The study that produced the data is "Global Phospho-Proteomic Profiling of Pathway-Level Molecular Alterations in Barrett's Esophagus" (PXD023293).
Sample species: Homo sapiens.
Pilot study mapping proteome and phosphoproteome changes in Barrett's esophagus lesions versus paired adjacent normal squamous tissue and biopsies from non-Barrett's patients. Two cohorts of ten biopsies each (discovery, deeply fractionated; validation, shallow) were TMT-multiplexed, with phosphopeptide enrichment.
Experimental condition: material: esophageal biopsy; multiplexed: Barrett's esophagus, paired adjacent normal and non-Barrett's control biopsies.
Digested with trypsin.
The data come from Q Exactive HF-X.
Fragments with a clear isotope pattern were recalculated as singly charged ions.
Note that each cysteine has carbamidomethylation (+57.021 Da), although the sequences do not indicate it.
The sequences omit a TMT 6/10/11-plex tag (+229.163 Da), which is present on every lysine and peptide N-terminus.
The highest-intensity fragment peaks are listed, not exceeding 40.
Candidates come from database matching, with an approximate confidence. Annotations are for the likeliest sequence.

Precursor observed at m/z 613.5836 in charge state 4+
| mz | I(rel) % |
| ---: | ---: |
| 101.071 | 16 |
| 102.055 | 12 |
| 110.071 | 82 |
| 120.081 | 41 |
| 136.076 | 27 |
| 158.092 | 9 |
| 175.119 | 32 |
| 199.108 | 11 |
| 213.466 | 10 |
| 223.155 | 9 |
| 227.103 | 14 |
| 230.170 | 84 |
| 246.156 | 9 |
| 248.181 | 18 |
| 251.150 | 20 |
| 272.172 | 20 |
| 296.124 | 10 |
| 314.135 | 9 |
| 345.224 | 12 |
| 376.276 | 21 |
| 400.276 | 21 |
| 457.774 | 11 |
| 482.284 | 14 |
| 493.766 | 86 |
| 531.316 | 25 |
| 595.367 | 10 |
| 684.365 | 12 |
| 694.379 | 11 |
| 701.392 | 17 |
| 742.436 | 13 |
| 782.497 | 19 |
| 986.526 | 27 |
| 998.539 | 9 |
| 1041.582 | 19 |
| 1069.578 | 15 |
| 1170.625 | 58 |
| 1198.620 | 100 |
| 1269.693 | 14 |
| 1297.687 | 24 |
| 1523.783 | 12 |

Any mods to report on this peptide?
Negative.

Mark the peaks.
175.12 = y1+ +R, 345.22 = y3+ +LG, 482.28 = y4+ +H, 595.37 = y5+ +L, 742.44 = y6+ +F, 998.54 = b8+, 1069.58 = b9+ +A, 1198.62 = b10+ +E, 1297.69 = b11+ +V, 1523.78 = b13+ +PE, 158.09 = y1-NH3+, 1041.58 = a9+, 1170.63 = a10+, 1269.69 = a11+, 296.12 = int PES-H2O, 314.14 = int PES, 101.07 = immonium Q, 102.06 = immonium E, 110.07 = immonium H, 120.08 = immonium F, 230.17 = tag ion

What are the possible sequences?
MGQRPAAGAEVPESVFLHLGR - 0.99

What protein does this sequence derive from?
Tumor necrosis factor alpha-induced protein 2 (TNFAIP2, Q03169), residues 202 to 222.